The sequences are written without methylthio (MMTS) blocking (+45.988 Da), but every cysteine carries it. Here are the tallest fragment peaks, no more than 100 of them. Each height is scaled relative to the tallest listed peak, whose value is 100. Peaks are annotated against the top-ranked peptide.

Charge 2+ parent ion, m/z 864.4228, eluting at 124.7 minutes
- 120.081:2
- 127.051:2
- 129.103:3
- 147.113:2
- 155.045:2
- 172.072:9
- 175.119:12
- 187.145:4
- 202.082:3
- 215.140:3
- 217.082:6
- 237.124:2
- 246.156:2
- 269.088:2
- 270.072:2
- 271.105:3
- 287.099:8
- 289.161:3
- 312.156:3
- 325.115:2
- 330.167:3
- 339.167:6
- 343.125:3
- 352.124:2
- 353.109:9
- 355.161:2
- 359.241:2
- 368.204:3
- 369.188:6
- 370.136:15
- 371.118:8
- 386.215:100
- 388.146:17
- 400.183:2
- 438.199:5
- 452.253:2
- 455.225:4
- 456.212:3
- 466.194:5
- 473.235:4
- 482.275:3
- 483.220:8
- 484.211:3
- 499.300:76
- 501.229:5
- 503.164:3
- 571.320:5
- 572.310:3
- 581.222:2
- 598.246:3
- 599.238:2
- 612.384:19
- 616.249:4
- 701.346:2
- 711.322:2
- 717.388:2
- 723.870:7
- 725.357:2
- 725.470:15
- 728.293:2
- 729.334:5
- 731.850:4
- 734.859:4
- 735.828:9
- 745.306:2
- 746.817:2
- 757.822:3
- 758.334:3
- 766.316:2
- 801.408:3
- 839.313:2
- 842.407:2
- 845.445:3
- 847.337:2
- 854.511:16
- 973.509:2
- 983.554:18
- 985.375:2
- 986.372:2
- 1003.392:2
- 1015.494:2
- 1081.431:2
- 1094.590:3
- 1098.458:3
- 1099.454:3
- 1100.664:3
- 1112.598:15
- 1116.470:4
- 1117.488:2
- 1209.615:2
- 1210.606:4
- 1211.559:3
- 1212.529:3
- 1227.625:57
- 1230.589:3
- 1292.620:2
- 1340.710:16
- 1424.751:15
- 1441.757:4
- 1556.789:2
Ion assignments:
mz,ion
386.215,y3
499.300,y4
1227.625,y10
612.384,y5
983.554,y8
388.146,b4
1340.710,y11
854.511,y7
370.136,b4-H2O
725.470,y6
1112.598,y9
175.119,y1
172.072,b2
483.220,b5-H2O
371.118,b4-NH3
287.099,b3
369.188,y3-NH3
217.082,int. DT
501.229,b5
1116.470,b10
473.235,a5
1441.757,y12
1210.606,y10-NH3
187.145,int. TI-CO
368.204,y3-H2O
1099.454,b10-NH3
289.161,y2
215.140,int. TI
1212.529,b11-NH3
503.164,int. DEEE
598.246,b6-H2O
482.275,y4-NH3
1098.458,b10-H2O
1094.590,y9-H2O
312.156,int. DTI-H2O
330.167,int. DTI
270.072,b3-NH3
155.045,b2-NH3
1003.392,b9
599.238,b6-NH3
269.088,b3-H2O
1209.615,y10-H2O
1556.789,y13
745.306,b7
985.375,b9-H2O
First choice: GNDTIDEEELILPNR
Confidence: almost certain
Molecular formula: C72H118N20O29 | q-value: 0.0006 | From protein: PHD finger protein 3 (PHF3, Q92576) | Protein positions: 98-112 | Protein's organism: Homo sapiens | Neutral mass: 1726.831 Da | Order taken from the database: G1-N2

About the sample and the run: Biological source: Homo sapiens. The protease here was trypsin. MS instrument: Q Exactive | fragmentation: HCD.